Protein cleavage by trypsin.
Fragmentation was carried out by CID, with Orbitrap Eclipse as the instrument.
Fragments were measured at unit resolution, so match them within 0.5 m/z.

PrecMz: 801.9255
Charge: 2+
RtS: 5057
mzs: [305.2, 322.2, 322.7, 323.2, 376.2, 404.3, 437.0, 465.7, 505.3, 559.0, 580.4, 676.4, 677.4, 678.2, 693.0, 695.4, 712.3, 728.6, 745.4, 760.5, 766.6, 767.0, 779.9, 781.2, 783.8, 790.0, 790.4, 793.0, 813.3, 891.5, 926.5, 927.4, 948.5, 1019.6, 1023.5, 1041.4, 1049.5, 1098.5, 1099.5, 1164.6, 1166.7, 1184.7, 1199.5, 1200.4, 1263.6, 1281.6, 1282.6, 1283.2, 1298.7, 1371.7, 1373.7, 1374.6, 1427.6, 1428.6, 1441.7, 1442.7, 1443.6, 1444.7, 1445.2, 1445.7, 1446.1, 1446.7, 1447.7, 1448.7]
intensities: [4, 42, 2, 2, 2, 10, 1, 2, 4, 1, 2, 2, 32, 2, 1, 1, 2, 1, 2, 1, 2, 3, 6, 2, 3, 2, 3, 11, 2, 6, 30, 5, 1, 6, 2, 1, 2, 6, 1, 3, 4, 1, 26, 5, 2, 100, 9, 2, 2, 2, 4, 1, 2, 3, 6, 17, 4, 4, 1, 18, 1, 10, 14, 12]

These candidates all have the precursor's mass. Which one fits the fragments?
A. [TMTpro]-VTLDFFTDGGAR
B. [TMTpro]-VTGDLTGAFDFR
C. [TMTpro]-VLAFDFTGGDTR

Answer B: [TMTpro]-VTGDLTGAFDFR.

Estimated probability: 0.99
Peak assignments:
322.2  y2 +FR
712.3  y6
813.3  y7 +T
926.5  y8 +L
1098.5  y10 +GD
1199.5  y11 +T
404.3  b1 +[TMTpro]-V
505.3  b2 +T
677.4  b4 +GD
790.4  b5 +L
891.5  b6 +T
948.5  b7 +G
1019.6  b8 +A
1166.7  b9 +F
1281.6  b10 +D
1428.6  b11 +F
305.2  y2-NH3
1263.6  b10-H2O
376.2  a1
793.0  p-H2O 2+
678.2  b4 isotope
927.4  y8 isotope
1099.5  y10 isotope
1200.4  y11 isotope
1282.6  b10 isotope